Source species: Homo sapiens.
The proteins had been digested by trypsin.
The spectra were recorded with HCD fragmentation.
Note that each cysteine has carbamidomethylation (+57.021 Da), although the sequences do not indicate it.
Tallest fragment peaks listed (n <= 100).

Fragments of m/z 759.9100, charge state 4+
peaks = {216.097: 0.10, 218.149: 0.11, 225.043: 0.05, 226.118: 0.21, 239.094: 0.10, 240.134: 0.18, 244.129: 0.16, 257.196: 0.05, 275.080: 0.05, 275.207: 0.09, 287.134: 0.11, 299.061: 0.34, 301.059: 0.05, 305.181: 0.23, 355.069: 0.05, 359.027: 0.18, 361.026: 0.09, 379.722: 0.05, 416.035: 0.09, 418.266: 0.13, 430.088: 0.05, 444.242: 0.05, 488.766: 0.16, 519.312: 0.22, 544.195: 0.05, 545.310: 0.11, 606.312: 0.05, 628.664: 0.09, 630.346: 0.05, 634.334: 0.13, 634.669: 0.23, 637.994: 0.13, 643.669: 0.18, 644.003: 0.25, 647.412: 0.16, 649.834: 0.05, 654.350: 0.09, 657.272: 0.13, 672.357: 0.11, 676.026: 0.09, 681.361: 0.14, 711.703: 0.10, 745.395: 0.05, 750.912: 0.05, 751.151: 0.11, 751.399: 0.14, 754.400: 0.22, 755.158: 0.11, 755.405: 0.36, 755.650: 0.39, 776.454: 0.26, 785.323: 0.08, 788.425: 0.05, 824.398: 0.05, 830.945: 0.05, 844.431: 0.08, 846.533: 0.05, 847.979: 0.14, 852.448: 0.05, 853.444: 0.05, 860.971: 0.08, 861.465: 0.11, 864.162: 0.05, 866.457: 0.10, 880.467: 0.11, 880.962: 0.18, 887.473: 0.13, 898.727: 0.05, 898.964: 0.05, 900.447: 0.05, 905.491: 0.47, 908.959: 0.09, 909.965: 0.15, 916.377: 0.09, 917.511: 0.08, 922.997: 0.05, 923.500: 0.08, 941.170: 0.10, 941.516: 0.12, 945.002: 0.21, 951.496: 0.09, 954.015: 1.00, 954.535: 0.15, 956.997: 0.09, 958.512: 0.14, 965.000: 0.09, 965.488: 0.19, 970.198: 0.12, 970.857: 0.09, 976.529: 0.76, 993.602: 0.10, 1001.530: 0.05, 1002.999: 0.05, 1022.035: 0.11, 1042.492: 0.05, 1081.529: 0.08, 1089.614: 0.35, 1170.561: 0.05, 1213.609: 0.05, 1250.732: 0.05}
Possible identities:
* QSACNLEKKQKKFDQLLAEEKTISAK via the M+1 peak, fairly high
Chemical formula: C131H223N37O43S; Protein's organism: Homo sapiens; Measured neutral mass: 3035.611 Da (M+1 peak); Residues whose order the peaks leave open: Q1-S2, C4-K11, K12-D14, Q15-L16, A25-K26
Peak assignments: 218.149 -> y2, 305.181 -> y3, 418.266 -> y4, 519.312 -> y5, 647.412 -> y6, 776.454 -> y7, 905.491 -> y8, 976.529 -> y9, 488.766 -> y9 2+, 1089.614 -> y10, 545.310 -> y10 2+, 860.971 -> y15 2+, 216.097 -> b2, 287.134 -> b3, 853.444 -> b14 2+, 379.722 -> y7-H2O 2+, 887.473 -> y8-H2O, 444.242 -> y8-H2O 2+, 958.512 -> y9-H2O, 657.272 -> b6-NH3, 785.323 -> b7-H2O, 1042.492 -> b9-NH3, 1170.561 -> b10-NH3, 649.834 -> b11-NH3 2+, 844.431 -> b14-H2O 2+, 908.959 -> b15-NH3 2+, 965.000 -> b16-H2O 2+, 965.488 -> b16-NH3 2+, 1022.035 -> b17-NH3 2+, 755.158 -> prec-H2O 4+, 755.405 -> prec-NH3 4+, 755.650 -> prec-NH3 4+ isotope, 861.465 -> y15 2+ isotope